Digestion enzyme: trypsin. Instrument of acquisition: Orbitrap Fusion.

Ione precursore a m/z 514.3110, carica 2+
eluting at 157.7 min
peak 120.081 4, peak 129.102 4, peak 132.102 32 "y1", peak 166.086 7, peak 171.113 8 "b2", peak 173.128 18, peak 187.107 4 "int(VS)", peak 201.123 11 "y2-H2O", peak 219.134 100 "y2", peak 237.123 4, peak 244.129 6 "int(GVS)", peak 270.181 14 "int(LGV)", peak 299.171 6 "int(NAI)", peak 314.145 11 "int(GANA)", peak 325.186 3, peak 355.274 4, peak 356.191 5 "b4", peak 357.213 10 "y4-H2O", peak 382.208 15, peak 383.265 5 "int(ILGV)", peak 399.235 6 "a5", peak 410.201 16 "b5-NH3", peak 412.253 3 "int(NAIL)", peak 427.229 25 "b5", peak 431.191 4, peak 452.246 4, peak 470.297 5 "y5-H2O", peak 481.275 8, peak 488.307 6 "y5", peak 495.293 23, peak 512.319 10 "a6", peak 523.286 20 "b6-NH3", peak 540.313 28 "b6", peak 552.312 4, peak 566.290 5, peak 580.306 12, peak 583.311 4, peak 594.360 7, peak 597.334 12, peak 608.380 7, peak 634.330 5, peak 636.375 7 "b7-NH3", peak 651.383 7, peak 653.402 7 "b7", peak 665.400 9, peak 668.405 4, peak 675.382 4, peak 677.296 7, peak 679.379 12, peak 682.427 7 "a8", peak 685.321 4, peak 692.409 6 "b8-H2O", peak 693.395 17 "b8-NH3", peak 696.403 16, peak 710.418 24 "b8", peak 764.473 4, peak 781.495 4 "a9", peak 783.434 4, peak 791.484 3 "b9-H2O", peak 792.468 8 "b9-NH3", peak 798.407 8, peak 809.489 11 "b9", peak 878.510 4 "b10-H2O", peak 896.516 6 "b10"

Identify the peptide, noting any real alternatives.
LGANAILGVSL, 0.99